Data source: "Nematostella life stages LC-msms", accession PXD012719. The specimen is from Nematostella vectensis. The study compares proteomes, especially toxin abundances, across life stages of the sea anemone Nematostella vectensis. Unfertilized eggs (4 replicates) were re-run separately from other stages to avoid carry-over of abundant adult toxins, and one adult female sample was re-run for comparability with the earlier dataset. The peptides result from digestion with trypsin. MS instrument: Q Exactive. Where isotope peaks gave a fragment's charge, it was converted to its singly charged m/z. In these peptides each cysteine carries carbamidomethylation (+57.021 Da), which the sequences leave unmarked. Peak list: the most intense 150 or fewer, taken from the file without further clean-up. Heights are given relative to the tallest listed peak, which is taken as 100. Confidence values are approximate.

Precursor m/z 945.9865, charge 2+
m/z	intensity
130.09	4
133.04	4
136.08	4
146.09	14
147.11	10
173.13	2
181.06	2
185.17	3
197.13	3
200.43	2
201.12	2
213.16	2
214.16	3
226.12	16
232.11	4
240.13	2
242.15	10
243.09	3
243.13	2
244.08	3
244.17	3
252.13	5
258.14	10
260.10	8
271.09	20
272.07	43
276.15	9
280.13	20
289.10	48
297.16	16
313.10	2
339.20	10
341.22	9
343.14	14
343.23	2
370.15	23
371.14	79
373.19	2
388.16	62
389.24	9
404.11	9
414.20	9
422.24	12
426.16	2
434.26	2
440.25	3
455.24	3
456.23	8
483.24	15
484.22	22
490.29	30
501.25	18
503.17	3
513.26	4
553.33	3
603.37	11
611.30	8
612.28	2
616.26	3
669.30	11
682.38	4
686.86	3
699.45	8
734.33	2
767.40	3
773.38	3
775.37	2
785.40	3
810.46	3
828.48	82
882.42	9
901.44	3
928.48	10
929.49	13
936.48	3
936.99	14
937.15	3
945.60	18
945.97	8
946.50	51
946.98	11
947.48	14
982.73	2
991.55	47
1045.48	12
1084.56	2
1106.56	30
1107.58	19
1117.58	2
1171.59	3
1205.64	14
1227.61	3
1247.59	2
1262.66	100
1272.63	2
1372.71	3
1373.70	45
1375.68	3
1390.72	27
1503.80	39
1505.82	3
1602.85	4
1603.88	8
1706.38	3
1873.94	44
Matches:
1) QCVIQGVDYPQITLEK	0.99
Mods: only the fixed ones
Matched intensity: 68%
Bond coverage: 13 of 15
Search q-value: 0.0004
Protein: Aladin seven-bladed propeller domain-containing protein (NEMVEDRAFT_v1g183365, A7RYA9)
Measured neutral mass: 1889.958 Da
Stretches of unproven order: Q1-C2, P10-Q11
Fragment matches:
147.11 → y1
276.15 → y2
389.24 → y3
490.29 → y4
603.37 → y5
828.48 → y7
991.55 → y8
1106.56 → y9
1205.64 → y10
1262.66 → y11
1390.72 → y12
1503.80 → y13
289.10 → b2
388.16 → b3
501.25 → b4
785.40 → b7
130.09 → y1-NH3
258.14 → y2-H2O
810.46 → y7-H2O
1372.71 → y12-H2O
1373.70 → y12-NH3
686.86 → y12-H2O²⁺
271.09 → b2-H2O
272.07 → b2-NH3
370.15 → b3-H2O
371.14 → b3-NH3
483.24 → b4-H2O
484.22 → b4-NH3
611.30 → b5-H2O
612.28 → b5-NH3
669.30 → b6-NH3
882.42 → b8-H2O
1045.48 → b9-H2O
185.17 → VI-CO internal
213.16 → VI internal
214.16 → IQ-CO internal
226.12 → PQ internal
242.15 → IQ internal
243.13 → LE internal
339.20 → PQI internal
341.22 → VIQ internal
373.19 → CVI internal
553.33 → PQITL internal
682.38 → PQITLE internal
133.04 → imm C(cam)
136.08 → imm Y